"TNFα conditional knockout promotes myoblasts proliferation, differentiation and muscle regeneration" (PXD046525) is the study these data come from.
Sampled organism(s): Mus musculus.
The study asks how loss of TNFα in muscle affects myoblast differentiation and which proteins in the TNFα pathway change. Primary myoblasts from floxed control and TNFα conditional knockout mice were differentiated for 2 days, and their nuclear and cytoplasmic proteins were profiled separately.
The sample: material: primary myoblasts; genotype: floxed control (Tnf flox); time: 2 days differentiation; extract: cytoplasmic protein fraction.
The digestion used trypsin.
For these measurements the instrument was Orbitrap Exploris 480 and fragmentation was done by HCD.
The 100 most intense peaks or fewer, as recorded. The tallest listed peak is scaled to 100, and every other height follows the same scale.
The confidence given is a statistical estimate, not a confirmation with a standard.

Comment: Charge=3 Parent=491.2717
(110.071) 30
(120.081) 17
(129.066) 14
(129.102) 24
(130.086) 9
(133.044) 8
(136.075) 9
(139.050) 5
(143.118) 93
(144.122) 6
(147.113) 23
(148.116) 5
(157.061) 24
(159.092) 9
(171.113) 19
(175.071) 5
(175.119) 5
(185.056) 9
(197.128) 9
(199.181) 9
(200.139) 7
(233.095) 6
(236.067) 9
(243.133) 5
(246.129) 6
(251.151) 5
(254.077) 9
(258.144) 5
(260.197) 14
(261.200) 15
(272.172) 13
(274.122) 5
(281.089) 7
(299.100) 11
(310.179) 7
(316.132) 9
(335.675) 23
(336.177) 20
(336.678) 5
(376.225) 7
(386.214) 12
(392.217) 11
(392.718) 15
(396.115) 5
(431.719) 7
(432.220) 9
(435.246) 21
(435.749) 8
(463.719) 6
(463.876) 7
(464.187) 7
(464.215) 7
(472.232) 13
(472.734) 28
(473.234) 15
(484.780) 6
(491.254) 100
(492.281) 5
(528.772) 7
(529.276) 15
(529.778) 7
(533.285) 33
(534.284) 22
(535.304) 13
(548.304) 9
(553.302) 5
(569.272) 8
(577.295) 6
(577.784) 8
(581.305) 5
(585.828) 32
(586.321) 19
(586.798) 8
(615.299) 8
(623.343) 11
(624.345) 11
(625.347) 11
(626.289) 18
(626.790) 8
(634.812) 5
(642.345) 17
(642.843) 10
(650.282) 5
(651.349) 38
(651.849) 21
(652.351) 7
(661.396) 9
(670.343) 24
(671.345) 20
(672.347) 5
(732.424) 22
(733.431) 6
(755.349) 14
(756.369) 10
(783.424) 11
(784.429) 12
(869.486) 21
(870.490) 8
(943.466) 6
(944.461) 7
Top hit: GLMTTVHAITATQK
Confidence: 0.99
Explained intensity: 34%; Bond coverage: 8 of 13; Observed mass: 1470.793 Da
Matched peaks:
147.113  y1
548.304  y5
732.424  y7
869.486  y8
435.246  y8 2+
484.780  y9 2+
535.304  y10 2+
585.828  y11 2+
651.349  y12 2+
171.113  b2
129.102  y1-H2O
130.086  y1-NH3
258.144  y2-NH3
642.345  y12-H2O 2+
143.118  a2
110.071  immonium H
144.122  a2 13C
148.116  y1 13C
435.749  y8 2+ 13C
642.843  y12-H2O 2+ 13C
651.849  y12 2+ 13C
652.351  y12 2+ 13C2
733.431  y7 13C
870.490  y8 13C